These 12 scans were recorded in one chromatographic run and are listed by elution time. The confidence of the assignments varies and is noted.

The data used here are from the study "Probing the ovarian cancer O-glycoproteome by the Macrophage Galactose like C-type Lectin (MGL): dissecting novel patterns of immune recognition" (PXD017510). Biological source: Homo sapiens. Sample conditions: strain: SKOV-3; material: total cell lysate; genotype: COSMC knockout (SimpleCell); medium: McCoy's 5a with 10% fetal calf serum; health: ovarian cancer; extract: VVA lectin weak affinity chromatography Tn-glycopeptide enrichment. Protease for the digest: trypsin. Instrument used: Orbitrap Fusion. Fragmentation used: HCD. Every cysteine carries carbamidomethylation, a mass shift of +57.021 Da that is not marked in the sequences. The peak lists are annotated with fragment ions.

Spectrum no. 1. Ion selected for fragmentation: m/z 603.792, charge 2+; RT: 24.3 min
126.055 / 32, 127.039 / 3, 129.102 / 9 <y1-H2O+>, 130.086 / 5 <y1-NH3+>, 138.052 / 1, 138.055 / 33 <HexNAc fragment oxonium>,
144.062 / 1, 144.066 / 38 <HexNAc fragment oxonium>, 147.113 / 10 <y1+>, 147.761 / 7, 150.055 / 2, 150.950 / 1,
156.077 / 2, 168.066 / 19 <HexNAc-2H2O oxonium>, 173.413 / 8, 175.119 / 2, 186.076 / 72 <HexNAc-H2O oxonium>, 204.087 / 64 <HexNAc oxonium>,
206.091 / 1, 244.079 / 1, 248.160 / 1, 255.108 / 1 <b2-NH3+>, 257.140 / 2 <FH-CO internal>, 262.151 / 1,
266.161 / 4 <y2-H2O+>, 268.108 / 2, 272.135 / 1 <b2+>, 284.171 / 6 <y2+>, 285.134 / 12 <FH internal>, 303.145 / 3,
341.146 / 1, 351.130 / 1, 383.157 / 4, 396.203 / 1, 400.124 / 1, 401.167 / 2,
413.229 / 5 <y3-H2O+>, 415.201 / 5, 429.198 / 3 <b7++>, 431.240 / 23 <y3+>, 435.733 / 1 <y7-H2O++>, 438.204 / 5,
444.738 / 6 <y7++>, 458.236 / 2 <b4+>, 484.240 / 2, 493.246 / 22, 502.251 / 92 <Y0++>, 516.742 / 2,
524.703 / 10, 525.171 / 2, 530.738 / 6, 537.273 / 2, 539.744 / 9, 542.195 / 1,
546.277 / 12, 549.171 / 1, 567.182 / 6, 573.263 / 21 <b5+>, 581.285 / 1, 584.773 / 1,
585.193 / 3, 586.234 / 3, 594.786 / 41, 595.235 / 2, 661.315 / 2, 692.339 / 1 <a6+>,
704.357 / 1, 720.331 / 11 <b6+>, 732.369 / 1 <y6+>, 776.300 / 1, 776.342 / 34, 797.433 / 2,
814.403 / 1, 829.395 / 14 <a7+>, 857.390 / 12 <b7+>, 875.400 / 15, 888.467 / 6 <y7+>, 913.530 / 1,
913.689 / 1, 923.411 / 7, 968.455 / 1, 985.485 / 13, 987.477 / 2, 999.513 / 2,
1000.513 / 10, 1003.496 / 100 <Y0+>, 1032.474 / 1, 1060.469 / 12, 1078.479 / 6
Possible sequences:
1. DRVS(O-HexNAc1)DFHK (prob. 0.90)
Formula: C51H79N15O19; Bond coverage: 6 of 7; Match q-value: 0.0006

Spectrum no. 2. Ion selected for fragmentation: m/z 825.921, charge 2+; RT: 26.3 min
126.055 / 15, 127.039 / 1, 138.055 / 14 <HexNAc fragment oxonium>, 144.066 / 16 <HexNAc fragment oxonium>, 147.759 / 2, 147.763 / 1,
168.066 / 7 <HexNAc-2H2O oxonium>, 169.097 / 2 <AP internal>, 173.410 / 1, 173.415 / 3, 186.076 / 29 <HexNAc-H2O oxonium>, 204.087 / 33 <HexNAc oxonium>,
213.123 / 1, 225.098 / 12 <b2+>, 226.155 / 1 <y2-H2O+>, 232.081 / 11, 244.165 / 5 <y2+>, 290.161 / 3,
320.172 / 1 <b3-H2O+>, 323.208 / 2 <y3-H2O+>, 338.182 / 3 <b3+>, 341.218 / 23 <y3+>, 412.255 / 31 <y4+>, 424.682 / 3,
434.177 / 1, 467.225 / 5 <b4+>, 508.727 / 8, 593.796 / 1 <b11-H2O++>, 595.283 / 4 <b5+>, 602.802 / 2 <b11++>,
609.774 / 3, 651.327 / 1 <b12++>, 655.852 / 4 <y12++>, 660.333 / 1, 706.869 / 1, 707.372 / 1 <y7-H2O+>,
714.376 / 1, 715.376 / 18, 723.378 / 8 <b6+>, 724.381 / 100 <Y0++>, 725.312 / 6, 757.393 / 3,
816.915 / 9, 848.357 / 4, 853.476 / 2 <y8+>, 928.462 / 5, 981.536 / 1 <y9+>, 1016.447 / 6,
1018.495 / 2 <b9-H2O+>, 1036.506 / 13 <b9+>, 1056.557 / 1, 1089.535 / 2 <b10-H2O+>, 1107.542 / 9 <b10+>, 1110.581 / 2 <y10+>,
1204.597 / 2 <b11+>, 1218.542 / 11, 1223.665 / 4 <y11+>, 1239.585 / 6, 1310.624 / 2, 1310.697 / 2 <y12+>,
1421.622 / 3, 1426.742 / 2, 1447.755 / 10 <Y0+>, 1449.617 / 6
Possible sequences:
1. HSLEQKPTDAPPK with O-linked sugar of composition HexNAc1 (+203.079 Da); the site is not settled (prob. 0.90)

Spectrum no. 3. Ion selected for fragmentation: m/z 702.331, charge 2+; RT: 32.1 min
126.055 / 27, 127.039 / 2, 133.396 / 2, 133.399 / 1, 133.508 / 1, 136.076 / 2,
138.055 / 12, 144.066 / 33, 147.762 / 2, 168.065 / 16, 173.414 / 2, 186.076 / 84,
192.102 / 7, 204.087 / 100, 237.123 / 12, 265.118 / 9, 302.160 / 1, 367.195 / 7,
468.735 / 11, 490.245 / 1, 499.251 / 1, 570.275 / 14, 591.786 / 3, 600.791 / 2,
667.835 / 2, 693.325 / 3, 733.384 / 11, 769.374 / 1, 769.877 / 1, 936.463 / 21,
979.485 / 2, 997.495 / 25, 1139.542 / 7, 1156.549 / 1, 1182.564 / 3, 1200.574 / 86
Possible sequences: unidentified

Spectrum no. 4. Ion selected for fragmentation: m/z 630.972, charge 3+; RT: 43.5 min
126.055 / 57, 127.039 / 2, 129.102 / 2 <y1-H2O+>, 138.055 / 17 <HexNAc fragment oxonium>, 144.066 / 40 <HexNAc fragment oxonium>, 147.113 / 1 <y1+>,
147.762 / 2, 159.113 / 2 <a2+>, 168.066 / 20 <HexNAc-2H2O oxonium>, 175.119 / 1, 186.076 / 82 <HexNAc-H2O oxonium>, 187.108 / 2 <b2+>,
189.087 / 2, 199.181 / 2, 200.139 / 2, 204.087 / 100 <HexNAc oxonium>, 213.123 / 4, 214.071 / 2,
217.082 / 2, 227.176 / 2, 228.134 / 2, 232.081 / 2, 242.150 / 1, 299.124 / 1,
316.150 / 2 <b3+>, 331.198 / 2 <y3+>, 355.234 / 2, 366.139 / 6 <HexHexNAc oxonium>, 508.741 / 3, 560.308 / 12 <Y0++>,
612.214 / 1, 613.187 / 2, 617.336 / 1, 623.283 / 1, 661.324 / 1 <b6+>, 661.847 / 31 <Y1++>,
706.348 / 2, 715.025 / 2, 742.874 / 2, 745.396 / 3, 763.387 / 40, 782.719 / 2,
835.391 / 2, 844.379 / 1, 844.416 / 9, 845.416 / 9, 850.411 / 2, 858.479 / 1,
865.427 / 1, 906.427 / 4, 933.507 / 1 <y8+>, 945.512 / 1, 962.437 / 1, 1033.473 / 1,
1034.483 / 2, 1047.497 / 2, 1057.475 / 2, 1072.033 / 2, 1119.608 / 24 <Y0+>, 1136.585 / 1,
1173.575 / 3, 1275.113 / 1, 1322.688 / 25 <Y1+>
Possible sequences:
1. SVEITMKPSK + O-linked sugar of composition HexNAc3Hex1 (+771.291 Da) (site open) (prob. 0.90)

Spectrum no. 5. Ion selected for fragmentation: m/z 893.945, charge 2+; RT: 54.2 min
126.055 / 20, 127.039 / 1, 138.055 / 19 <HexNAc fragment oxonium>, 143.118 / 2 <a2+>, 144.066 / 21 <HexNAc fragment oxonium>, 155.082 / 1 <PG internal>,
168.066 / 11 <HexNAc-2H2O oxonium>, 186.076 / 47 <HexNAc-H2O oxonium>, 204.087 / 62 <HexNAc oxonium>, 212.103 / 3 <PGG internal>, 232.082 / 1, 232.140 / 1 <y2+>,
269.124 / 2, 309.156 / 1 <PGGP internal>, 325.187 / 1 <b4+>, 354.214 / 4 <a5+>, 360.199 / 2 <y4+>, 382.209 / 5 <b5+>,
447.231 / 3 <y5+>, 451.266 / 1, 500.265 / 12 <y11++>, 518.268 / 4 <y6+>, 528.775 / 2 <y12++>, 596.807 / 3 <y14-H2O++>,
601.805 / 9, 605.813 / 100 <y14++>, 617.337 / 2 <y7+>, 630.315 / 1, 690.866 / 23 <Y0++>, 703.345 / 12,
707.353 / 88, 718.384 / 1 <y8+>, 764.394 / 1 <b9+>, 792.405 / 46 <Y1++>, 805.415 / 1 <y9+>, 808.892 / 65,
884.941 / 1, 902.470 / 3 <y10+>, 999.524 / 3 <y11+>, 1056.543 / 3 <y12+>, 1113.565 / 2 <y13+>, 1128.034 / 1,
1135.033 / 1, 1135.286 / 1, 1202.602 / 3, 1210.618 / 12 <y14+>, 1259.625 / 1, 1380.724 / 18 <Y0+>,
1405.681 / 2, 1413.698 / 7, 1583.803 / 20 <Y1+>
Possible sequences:
1. GLPGGPPSTVASGAGR + O-linked sugar of composition HexNAc2 (+406.159 Da) (site open) (prob. 0.90)

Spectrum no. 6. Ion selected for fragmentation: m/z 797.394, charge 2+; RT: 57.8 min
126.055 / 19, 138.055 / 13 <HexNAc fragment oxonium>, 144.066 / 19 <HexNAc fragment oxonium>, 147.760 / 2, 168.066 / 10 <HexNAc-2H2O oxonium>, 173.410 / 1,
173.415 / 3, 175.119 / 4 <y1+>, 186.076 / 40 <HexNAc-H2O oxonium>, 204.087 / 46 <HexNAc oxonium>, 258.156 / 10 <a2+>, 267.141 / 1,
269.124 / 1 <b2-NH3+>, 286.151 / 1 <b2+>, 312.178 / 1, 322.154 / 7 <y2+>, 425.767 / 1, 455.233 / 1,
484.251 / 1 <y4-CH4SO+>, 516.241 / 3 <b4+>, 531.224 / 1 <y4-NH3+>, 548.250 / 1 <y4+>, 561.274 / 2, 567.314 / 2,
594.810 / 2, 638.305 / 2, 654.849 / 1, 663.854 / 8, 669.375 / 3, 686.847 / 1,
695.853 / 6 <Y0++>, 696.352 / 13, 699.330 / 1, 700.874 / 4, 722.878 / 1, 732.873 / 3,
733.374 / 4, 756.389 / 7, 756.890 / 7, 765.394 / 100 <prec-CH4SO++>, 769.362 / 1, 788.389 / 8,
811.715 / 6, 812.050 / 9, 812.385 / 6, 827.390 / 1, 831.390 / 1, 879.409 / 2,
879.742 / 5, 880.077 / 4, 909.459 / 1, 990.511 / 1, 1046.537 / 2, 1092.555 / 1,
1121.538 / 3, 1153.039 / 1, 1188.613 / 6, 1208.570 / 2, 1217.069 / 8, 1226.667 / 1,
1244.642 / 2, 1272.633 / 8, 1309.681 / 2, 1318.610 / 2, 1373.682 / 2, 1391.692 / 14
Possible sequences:
1. ERTETLIPEM(ox)R with O-linked sugar of composition HexNAc1 (+203.079 Da) (unlocalised) (prob. 0.90)

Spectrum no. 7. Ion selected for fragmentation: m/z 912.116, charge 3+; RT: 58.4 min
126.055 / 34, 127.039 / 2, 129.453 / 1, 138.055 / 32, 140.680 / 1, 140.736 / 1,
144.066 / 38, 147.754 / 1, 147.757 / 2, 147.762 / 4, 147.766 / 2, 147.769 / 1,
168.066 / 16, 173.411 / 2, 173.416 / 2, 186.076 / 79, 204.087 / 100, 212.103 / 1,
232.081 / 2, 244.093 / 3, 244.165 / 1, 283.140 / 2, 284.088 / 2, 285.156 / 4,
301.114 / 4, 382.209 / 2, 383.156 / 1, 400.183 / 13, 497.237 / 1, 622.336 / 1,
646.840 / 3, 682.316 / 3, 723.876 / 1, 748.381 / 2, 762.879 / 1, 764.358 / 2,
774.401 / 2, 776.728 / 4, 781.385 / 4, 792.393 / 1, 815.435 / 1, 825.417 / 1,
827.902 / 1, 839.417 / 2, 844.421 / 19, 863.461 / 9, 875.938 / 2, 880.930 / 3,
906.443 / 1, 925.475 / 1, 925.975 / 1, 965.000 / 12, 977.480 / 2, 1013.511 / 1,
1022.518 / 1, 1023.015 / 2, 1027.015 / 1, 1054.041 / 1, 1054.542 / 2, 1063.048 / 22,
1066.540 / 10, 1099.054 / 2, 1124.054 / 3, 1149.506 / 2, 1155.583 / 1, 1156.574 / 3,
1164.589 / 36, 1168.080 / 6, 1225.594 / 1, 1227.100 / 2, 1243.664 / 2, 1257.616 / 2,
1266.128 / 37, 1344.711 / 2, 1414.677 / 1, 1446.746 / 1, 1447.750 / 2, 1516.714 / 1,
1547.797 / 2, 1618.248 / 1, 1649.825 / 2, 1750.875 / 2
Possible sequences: unidentified

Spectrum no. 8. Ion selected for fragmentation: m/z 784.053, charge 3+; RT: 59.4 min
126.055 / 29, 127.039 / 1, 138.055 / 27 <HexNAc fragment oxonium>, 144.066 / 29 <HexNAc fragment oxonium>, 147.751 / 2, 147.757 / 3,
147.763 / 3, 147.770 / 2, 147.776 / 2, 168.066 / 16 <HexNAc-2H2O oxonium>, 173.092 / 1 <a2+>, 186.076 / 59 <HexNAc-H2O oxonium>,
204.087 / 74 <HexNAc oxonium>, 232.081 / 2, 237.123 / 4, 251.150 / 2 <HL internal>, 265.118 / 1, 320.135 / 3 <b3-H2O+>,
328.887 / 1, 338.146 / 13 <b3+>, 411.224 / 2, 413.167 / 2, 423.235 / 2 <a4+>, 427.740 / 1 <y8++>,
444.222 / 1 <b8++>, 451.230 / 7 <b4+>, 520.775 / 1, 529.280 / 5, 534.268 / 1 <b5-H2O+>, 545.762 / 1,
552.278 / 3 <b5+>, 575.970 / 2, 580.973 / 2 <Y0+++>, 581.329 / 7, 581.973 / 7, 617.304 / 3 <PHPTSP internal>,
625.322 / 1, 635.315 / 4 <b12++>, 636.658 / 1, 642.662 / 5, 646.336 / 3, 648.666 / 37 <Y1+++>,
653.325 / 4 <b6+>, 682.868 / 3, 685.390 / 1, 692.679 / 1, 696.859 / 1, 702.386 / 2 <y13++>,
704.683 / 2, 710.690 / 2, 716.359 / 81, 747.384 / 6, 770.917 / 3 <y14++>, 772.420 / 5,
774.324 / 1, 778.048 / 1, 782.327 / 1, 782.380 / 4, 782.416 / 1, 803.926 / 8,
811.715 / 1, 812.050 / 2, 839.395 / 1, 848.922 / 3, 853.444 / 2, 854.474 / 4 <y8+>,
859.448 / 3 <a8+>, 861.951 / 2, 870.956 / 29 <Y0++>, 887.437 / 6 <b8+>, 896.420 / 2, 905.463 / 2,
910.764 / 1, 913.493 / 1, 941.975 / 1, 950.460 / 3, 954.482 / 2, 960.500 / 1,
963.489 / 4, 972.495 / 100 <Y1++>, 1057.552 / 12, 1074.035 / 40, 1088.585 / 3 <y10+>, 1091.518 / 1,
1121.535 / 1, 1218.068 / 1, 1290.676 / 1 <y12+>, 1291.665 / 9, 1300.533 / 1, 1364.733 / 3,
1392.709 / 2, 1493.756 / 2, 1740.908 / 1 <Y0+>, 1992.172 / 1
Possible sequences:
1. AEHLTTPHPTSPLSPR with O-linked sugar of composition HexNAc3 (+609.238 Da); the site is not settled (prob. 0.90)

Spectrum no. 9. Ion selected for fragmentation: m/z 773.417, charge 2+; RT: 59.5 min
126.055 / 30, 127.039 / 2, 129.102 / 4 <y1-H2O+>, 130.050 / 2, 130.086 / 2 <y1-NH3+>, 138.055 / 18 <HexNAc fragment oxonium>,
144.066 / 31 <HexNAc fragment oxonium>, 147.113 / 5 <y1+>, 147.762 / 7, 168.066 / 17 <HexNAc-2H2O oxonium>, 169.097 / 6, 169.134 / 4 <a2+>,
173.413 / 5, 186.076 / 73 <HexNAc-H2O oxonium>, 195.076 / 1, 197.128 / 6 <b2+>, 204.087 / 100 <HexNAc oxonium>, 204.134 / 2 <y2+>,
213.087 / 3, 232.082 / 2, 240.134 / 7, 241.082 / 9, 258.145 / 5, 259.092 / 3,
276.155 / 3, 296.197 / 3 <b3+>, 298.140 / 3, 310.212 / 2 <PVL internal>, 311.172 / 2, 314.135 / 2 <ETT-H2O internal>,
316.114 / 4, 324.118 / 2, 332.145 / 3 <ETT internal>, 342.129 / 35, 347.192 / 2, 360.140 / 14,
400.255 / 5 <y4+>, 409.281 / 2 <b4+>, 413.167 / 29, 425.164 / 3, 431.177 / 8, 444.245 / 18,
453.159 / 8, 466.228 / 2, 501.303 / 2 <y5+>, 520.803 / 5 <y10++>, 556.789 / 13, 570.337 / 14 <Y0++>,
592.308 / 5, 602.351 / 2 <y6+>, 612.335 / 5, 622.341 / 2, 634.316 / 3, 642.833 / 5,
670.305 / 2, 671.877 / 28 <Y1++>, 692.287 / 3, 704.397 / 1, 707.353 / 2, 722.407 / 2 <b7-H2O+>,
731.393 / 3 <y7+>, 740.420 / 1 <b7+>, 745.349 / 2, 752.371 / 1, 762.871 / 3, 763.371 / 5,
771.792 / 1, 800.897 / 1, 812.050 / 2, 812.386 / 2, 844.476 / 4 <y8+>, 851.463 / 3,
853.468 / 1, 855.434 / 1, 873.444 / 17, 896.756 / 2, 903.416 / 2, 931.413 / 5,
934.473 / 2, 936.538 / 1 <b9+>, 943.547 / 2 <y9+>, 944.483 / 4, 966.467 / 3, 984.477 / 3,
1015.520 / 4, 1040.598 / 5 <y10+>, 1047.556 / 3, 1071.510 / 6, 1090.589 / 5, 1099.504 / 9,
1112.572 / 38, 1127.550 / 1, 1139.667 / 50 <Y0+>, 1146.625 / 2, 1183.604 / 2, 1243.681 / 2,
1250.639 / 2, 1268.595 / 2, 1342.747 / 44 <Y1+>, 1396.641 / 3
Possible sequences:
1. VPVLETTPVGK and O-linked sugar of composition HexNAc2 (+406.159 Da), position not fixed by the fragments (prob. 0.90)

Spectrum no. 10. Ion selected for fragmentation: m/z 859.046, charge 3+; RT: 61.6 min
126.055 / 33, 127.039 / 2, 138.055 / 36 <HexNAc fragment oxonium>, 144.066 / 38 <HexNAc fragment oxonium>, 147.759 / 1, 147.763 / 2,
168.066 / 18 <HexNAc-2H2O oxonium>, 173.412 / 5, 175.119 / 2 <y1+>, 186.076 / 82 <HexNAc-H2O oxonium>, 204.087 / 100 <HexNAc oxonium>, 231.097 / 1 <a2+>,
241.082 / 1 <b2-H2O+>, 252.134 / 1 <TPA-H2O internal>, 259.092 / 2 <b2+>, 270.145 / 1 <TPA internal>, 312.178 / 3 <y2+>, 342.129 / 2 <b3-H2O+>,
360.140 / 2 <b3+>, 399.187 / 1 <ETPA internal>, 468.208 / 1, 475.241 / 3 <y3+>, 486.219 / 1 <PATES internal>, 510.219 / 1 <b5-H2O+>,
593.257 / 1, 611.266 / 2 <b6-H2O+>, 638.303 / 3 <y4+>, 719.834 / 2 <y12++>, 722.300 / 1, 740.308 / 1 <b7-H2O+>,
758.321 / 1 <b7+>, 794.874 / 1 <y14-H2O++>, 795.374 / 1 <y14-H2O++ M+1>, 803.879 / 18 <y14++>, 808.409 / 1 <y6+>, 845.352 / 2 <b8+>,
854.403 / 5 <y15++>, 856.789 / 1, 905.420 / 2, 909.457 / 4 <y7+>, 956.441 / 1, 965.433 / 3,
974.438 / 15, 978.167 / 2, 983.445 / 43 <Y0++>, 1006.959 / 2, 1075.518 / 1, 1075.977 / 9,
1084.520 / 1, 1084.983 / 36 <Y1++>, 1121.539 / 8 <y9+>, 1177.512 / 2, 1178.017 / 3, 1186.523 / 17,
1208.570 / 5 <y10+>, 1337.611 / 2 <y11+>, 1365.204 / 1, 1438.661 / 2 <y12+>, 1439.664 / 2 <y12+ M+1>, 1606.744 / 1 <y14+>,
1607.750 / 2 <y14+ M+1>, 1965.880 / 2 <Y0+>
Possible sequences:
1. EETPATESPDTGLYYHR with O-linked sugar of composition HexNAc3 (+609.238 Da); the site is not settled (prob. 0.90)

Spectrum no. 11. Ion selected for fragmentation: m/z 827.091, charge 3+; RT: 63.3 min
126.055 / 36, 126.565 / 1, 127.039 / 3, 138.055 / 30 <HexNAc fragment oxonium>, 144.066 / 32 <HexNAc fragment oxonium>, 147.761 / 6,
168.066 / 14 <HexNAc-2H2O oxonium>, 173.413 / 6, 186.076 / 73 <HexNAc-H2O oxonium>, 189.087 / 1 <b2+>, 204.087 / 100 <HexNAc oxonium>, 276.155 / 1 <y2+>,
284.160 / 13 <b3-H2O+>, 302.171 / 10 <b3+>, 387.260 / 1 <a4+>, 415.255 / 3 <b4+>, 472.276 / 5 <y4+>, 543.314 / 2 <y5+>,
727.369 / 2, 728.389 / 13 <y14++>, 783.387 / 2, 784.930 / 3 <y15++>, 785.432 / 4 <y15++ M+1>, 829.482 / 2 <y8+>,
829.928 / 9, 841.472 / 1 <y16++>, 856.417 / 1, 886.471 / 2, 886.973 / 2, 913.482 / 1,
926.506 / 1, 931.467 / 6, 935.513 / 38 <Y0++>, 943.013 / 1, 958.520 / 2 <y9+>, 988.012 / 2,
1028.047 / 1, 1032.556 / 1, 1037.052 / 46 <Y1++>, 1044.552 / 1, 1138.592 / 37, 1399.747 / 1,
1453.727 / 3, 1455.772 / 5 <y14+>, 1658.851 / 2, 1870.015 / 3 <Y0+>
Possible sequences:
1. STILPTAEVEGTKAPVEK with O-linked sugar of composition HexNAc3 (+609.238 Da) (unlocalised) (prob. 0.90)

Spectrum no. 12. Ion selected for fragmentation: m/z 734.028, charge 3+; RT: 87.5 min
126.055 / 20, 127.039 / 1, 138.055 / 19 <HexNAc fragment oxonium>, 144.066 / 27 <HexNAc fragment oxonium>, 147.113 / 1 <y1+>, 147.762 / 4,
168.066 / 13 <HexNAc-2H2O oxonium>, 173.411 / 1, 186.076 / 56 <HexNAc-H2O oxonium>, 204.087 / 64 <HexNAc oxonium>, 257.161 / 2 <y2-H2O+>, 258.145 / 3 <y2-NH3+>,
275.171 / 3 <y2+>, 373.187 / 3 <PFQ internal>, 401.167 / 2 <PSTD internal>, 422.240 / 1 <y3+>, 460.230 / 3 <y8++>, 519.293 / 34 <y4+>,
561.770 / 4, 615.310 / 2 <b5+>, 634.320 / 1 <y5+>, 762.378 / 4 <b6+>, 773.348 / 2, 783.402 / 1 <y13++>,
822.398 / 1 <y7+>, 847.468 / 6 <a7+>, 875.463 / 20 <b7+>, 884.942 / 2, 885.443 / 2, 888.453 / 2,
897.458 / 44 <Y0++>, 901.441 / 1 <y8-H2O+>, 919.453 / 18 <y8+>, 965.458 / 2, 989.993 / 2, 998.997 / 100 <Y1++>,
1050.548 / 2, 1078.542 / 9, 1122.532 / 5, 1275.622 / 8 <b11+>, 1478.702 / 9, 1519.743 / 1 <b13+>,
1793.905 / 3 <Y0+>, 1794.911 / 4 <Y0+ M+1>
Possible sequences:
1. IDRTEFIPSTDPFQK plus O-linked sugar of composition HexNAc2 (+406.159 Da), site not determined (prob. 0.90)